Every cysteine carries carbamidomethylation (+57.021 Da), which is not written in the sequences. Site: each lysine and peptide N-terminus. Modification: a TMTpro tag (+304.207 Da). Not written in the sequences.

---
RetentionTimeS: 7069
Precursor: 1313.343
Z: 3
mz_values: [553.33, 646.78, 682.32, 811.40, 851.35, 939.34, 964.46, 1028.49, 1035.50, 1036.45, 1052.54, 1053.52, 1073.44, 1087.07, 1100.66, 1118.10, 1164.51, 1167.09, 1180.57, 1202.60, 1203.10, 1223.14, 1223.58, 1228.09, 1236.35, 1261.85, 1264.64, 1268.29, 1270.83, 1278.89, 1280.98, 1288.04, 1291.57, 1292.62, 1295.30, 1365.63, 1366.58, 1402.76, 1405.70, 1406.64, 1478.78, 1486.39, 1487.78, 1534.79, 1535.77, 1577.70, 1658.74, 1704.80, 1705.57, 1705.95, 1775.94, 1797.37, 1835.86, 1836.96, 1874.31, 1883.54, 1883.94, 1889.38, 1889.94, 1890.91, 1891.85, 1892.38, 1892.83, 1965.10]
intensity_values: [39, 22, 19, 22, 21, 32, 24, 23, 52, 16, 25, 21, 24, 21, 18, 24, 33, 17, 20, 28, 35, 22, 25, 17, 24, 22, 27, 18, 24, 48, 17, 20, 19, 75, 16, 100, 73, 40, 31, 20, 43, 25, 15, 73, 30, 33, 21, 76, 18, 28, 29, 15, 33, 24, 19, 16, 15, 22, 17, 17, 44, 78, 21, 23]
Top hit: TSTEQLAQELEGLAQAQGNSVLGQQLQEEAHGLR
Estimated confidence: high
Other possibilities: none in contention
PTMs: only the fixed ones; Molecular formula: C159[13C]7H274N48[15N]2O60; Calculated monoisotopic mass: 3937.0102 Da; Intensity explained: 55%; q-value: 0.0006
Explained peaks: 1365.63 (y12), 1704.80 (b13), 1292.62 (b9), 1534.79 (b11), 1366.58 (y12 iso1), 1035.50 (b7), 1478.78 (y13), 553.33 (y5), 1203.10 (y23 2+), 1577.70 (y14), 1835.86 (y17), 939.34 (y8), 1405.70 (b10), 1535.77 (b11 iso1), 1775.94 (b14), 1264.64 (a9), 1052.54 (y9), 964.46 (b6), 1836.96 (y17 iso1), 811.40 (y7), 646.78 (b9 2+), 851.35 (b5), 1180.57 (y10), 1406.64 (b10 iso1), 682.32 (y6), 1291.57 (y11-NH3), 1036.45 (b7 iso1), 1487.78 (y28 2+), 1797.37 (b31 2+)

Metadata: Organism: Macaca mulatta. Sample details: run type: fraction series; material: seminal fluid; mixed conditions: pre-THC, moderate THC, heavy THC and post-discontinuation samples plus pooled reference. Digest: trypsin. Run on Orbitrap Fusion. Fragment m/z values are accurate only to about 0.5.